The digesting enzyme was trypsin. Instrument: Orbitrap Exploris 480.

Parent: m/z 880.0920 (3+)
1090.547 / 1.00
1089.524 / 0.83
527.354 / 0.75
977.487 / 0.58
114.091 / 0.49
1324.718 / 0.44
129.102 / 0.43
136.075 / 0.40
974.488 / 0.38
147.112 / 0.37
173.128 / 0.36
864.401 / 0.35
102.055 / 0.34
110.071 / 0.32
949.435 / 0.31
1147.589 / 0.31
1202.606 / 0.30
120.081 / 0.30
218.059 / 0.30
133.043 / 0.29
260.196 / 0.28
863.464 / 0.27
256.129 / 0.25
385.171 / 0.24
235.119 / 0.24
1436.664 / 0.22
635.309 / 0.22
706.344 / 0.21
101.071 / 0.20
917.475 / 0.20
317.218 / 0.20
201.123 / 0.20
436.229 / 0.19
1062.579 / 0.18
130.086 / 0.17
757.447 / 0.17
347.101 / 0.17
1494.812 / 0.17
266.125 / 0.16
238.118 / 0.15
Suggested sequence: GC(cam)TLRFELLGC(cam)ELN(deam)GC(cam)TEPLGLK (prob. 99%)
Formula: C112H184N30O37S3
Calculated monoisotopic mass: 2637.2601 Da
Precursor mass error: -2.2 ppm
Bond coverage: 13 of 22
Fragment annotation: 1089.524 is y10 | 527.354 is y5 | 977.487 is b8 | 129.102 is y1-H2O | 974.488 is y9 | 147.112 is y1 | 864.401 is b7 | 102.055 is imm(E) | 1147.589 is b10 | 1202.606 is y11 | 120.081 is imm(F) | 218.059 is b2 | 133.043 is imm(C(cam)) | 260.196 is y2 | 1436.664 is b12 | 917.475 is y8 | 317.218 is y3 | 130.086 is y1-NH3 | 757.447 is y7 | 347.101 is internal GC(cam)E